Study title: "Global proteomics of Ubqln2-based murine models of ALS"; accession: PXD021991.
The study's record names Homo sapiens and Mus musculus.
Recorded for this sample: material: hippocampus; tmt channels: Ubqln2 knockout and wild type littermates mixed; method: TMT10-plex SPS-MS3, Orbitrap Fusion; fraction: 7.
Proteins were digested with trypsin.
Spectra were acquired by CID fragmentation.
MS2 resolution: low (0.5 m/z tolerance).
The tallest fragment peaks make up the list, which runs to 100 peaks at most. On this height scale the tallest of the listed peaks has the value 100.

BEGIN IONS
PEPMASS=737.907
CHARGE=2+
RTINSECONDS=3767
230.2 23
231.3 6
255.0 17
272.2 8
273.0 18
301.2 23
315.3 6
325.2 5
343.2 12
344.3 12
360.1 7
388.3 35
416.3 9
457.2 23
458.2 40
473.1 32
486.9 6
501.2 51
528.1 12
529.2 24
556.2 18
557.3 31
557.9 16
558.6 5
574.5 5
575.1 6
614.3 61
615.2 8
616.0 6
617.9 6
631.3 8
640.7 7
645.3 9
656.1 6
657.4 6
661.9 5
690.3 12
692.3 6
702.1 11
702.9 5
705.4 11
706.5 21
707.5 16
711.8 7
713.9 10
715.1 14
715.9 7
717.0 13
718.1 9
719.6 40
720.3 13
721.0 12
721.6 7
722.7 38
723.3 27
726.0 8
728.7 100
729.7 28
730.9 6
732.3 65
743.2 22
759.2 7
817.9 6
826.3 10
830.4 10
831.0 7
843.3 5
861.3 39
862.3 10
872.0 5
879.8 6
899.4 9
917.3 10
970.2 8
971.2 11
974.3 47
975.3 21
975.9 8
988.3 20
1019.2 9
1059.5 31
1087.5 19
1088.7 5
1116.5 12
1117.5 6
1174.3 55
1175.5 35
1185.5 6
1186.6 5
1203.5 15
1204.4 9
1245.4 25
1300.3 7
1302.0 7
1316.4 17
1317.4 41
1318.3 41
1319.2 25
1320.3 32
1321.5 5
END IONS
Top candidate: [TMT6plex]-ASLLESSAAGSPR - very high
Formula: C59[13C]4H108N17[15N]O22
Calculated monoisotopic mass: 1473.7990 Da
Bonds covered: 11 of 12
Taxon: Mus musculus
Measured neutral mass: 1473.799 Da
Order taken from the database: P12-R13
Marked peaks: 272.2 y2 | 301.2 b1 | 360.1 a2 | 388.3 b2 | 416.3 y4 | 501.2 b3 | 614.3 b4 | 615.2 b4+i | 645.3 y7 | 728.7 precursor-H2O(2+) | 732.3 y8 | 830.4 b6 | 843.3 y9-H2O | 861.3 y9 | 862.3 y9+i | 899.4 b7-H2O | 917.3 b7 | 974.3 y10 | 975.3 y10+i | 988.3 b8 | 1059.5 b9 | 1087.5 y11 | 1088.7 y11+i | 1116.5 b10 | 1117.5 b10+i | 1203.5 b11 | 1204.4 b11+i